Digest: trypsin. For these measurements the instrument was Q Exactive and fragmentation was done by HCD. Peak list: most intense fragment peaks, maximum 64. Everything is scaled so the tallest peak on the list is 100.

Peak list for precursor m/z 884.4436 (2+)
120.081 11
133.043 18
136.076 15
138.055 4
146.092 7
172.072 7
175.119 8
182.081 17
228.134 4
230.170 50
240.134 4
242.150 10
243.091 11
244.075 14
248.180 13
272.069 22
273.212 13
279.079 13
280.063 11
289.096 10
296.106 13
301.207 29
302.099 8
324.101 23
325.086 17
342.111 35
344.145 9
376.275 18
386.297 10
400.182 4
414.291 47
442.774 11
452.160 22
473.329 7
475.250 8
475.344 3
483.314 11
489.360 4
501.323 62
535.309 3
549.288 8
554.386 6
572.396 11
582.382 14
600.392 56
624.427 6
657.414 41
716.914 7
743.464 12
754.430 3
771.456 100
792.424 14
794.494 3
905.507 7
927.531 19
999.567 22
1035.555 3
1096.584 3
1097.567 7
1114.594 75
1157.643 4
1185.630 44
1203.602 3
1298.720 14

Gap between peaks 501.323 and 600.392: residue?
Gap: 99.069 | Match: valine (V) | Residue mass: 99.068

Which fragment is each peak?
182.08 y1, 342.11 y2, 301.21 b1, 414.29 b2, 501.32 b3, 600.39 b4, 657.41 b5, 771.46 b6, 999.57 b8, 1114.59 b9, 1185.63 b10, 1298.72 b11, 324.10 y2-18, 452.16 y3-18, 483.31 b3-18, 582.38 b4-18, 754.43 b6-17, 1096.58 b9-18, 1097.57 b9-17, 273.21 a1, 386.30 a2, 473.33 a3, 572.40 a4, 743.46 a6, 1157.64 a10, 172.07 int(GN), 228.13 int(NI), 242.15 int(LQ), 289.10 int(QC(+57.02)), 302.10 int(DDA), 344.15 int(IDD), 400.18 int(GNID), 133.04 imm. C(cam), 136.08 imm. Y, 230.17 cleaved tag

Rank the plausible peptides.
(+229.16)-ALSVGNIDDALQC(+57.02)Y, 99%

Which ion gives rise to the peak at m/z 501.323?
The ion b3 gives the peak at m/z 501.323; it corresponds to the first 3 residues (ALS), charge 1+.

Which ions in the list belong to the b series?
b1, b2, b3, b4, b5, b6, b8, b9, b10 and b11.

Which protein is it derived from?
Stress-induced-phosphoprotein 1 (STIP1, P31948), residues 14 to 27.

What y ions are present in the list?
y1 and y2.